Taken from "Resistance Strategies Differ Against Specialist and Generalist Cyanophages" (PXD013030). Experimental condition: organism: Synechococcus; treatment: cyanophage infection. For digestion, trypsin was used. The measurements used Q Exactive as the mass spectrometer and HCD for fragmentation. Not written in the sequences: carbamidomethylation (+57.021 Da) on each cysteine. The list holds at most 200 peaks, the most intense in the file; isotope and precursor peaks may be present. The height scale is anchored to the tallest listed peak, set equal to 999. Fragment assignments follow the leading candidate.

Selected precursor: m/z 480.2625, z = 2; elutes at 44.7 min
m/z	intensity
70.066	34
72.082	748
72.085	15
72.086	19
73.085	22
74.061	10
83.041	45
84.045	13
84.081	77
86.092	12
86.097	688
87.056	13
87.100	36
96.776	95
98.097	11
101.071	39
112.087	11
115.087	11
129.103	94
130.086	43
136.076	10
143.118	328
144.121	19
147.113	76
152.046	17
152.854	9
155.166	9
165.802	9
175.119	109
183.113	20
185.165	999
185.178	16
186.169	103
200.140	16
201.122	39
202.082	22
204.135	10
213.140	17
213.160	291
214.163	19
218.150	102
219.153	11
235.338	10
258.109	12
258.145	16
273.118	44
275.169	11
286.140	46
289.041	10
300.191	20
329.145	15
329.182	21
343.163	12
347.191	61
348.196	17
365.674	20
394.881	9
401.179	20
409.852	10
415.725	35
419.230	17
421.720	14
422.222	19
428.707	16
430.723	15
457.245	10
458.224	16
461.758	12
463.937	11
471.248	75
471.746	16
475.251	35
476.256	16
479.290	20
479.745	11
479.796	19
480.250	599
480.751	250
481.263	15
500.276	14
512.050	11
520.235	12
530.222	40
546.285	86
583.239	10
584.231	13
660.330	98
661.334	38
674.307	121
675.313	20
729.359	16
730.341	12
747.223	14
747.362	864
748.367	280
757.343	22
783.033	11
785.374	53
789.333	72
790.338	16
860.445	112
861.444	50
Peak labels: y1 at 147.113, y2 at 218.150, y3 at 347.191, y4 at 475.251, y5 at 546.285, y6 at 660.330, y7 at 747.362, y8 at 860.445, y8++ at 430.723, b2 at 213.160, b3 at 300.191, y1-H2O at 129.103, y1-NH3 at 130.086, y2-H2O at 200.140, y2-NH3 at 201.122, y3-H2O at 329.182, y4-NH3 at 458.224, y7-NH3 at 730.341, y7-NH3++ at 365.674, y8-H2O++ at 421.720, a2 at 185.165, internal-SN at 202.082, internal-QE at 258.109, internal-SNA at 273.118, internal-AQE at 329.145, internal-SNAQ at 401.179, imm(V) at 72.082, imm(E-H2O) at 84.045, imm(K-NH3) at 84.081, imm(L/I) at 86.097, imm(N) at 87.056, imm(Q) at 101.071, imm(V) 13C at 73.085, imm(L/I) 13C at 87.100, a2 13C at 186.169, b2 13C at 214.163, y2 13C at 219.153, y3 13C at 348.196, y4 13C at 476.256, y6 13C at 661.334, y7 13C at 748.367, y8 13C at 861.444
What it could be: {"VLSNAQEAK": "99%"}
Elemental formula: C40H70N12O15
Monoisotopic mass: 958.5084 Da
Share of listed intensity explained: 68%
Bonds covered: 8 of 8
Precursor neutral mass: 958.510 Da